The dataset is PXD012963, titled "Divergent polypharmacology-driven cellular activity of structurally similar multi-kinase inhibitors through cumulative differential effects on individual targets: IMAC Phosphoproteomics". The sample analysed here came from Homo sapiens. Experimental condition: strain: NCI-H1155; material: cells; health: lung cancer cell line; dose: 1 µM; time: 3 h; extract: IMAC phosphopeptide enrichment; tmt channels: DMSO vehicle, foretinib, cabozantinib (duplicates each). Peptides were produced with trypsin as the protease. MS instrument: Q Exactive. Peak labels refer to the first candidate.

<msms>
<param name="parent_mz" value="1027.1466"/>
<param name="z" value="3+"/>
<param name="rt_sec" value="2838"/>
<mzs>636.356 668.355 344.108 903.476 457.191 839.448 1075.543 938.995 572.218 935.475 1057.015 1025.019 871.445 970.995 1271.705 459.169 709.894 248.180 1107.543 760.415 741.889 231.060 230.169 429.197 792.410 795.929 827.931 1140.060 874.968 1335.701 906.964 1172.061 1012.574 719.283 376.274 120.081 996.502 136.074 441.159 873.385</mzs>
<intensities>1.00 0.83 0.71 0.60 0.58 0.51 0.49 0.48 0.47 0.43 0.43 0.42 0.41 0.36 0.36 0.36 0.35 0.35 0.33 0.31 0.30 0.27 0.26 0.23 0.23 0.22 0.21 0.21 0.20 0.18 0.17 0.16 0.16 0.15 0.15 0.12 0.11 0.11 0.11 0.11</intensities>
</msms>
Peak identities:
y_1 +K(+229.16) 376.274
y_9 1335.701
y_9^2 668.355
y_9-64 1271.705
y_9-64^2 636.356
imm. F 120.081
imm. Y 136.074
whole tag 230.169
Best match: (+42.01)-ADEIDFTTGDAGASSTYPM(+15.99)QC(+57.02)SALRK(+229.16) - low, 60%
Observed mass: 3078.418 Da